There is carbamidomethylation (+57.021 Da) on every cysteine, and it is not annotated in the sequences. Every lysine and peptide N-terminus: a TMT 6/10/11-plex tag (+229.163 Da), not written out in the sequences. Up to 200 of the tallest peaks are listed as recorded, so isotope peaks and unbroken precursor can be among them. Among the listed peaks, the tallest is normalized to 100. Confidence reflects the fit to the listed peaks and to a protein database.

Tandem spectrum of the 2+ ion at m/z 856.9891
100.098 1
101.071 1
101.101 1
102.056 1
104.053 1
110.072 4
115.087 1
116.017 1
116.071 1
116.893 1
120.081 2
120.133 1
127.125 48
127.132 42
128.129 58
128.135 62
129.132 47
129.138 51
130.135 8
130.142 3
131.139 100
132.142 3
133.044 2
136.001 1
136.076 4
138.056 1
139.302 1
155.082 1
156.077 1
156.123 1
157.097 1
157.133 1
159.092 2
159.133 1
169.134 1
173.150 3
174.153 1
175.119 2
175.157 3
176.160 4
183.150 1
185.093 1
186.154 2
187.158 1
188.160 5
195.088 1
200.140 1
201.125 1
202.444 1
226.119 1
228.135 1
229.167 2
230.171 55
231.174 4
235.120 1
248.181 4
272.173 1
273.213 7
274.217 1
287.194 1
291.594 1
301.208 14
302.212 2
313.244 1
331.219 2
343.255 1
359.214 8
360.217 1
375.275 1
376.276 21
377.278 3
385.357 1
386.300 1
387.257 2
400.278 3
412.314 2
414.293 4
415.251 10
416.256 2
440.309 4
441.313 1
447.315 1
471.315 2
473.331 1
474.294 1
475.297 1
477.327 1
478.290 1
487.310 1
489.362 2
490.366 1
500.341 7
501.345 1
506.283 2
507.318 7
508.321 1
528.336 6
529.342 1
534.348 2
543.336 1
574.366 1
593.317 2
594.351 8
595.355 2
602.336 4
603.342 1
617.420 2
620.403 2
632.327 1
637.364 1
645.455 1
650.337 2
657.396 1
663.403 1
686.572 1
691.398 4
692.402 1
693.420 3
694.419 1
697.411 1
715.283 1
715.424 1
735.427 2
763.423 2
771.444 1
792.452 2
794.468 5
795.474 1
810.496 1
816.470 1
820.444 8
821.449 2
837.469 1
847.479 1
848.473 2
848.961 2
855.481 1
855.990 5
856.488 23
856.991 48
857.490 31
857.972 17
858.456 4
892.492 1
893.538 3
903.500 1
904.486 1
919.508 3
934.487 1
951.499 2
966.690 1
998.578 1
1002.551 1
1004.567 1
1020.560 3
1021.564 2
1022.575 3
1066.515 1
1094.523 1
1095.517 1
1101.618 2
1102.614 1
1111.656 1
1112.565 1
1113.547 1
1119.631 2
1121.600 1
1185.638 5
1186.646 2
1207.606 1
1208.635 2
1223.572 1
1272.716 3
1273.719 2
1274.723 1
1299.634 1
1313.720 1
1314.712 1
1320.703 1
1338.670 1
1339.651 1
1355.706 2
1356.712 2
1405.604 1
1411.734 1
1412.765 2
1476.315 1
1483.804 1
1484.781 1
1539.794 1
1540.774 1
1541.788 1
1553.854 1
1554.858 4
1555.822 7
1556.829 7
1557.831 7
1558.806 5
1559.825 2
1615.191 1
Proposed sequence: AVSDLTSLYGTK, probability 90%
PTMs: only the fixed ones; Molecular formula: C71[13C]8H131N15[15N]2O24; Monoisotopic mass: 1711.9762 Da; Intensity explained: 57%; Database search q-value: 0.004; Source protein: Carboxypeptidase A1 (CPA1, A0A669BTI9); Organism: Oreochromis niloticus; Neutral mass: 1711.964 Da
Marked peaks:
m/z 376.276: y1
m/z 477.327: y2
m/z 534.348: y3
m/z 697.411: y4
m/z 810.496: y5
m/z 998.578: y7
m/z 1111.656: y8
m/z 1313.720: y10
m/z 301.208: b1
m/z 400.278: b2
m/z 487.310: b3
m/z 602.336: b4
m/z 715.424: b5
m/z 816.470: b6
m/z 903.500: b7
m/z 273.213: a1
m/z 136.076: immonium Y
m/z 230.171: cleaved tag
m/z 127.125: reporter
m/z 127.132: reporter
m/z 128.129: reporter
m/z 128.135: reporter
m/z 129.132: reporter
m/z 129.138: reporter
m/z 130.135: reporter
m/z 130.142: reporter
m/z 131.139: reporter
m/z 132.142: reporter 13C
m/z 231.174: cleaved tag 13C
m/z 274.217: a1 13C
m/z 302.212: b1 13C
m/z 377.278: y1 13C
m/z 603.342: b4 13C

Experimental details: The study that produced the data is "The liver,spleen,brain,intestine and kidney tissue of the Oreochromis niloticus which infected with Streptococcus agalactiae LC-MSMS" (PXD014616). The sample was obtained from Oreochromis niloticus niloticus. The sample: fraction: 5. Peptides were produced with trypsin as the protease. Fragment spectra were generated by HCD and measured on Q Exactive.